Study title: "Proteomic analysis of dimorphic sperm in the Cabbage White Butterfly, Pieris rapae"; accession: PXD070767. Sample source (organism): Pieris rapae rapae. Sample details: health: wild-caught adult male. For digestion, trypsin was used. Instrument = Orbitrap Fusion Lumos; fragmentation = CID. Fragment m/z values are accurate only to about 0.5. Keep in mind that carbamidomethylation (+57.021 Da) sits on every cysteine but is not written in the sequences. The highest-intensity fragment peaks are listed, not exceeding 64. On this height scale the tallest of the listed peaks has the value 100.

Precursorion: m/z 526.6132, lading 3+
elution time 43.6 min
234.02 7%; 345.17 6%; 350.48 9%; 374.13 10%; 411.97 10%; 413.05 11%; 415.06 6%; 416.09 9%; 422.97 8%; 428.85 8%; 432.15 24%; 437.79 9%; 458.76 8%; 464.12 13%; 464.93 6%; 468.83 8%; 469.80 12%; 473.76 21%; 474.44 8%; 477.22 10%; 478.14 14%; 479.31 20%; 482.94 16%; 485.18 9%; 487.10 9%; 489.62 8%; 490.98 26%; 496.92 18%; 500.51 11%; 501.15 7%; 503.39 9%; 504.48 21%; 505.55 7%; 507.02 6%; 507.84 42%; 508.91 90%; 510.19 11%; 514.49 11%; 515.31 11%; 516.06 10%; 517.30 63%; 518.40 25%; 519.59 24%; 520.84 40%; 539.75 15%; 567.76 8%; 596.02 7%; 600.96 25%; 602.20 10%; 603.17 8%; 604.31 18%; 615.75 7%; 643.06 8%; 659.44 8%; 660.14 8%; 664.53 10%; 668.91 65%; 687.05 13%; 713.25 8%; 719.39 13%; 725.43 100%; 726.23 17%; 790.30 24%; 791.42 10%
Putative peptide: KLEEFSGANADKLR
How sure: confident
Elemental formula: C68H112N20O23
Calculated monoisotopic mass: 1576.8209 Da
Precursor error: -2.0 ppm
Share of listed intensity explained: 23%
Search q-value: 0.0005
From protein: Thioredoxin (PIBRA_LOCUS13207, A0A9P0TT39)
Residues: 86-99
Neutral mass: 1576.818 Da
Annotated peaks:
y8^2+ or b8-H2O^2+: 422.97
precursor-H2O^3+: 520.84
y10^2+: 539.75
y11^2+: 604.31
y12^2+: 668.91
y13^2+: 725.43